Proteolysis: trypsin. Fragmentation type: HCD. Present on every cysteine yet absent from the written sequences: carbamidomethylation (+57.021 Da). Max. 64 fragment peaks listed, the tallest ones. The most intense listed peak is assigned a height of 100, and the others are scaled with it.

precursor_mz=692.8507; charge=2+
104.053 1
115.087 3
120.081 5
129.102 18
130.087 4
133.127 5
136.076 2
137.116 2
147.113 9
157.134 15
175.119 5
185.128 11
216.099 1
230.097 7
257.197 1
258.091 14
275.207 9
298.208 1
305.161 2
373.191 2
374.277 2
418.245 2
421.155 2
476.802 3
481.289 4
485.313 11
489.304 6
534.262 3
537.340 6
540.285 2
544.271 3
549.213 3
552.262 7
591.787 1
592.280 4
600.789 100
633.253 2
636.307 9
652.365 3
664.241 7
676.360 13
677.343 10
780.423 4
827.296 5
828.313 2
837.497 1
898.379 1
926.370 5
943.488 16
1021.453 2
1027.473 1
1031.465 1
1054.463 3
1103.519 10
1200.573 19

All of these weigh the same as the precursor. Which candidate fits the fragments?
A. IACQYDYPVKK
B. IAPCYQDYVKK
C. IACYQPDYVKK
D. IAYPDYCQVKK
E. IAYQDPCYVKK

B = IAPCYQDYVKK.

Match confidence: secure
Labelled peaks: 129.102 -> y1-H2O, 130.087 -> y1-NH3, 136.076 -> Imm-Y, 147.113 -> y1, 157.134 -> a2, 185.128 -> b2, 230.097 -> internal PC-CO, 257.197 -> y2-H2O, 258.091 -> internal PC, 275.207 -> y2, 374.277 -> y3, 421.155 -> internal PCY, 537.340 -> y4, 549.213 -> internal PCYQ, 552.262 -> y8++, 591.787 -> y9-H2O++, 592.280 -> y9-NH3++, 600.789 -> y9++, 636.307 -> y10++, 652.365 -> y5, 664.241 -> internal PCYQD, 780.423 -> y6, 943.488 -> y7, 1103.519 -> y8, 1200.573 -> y9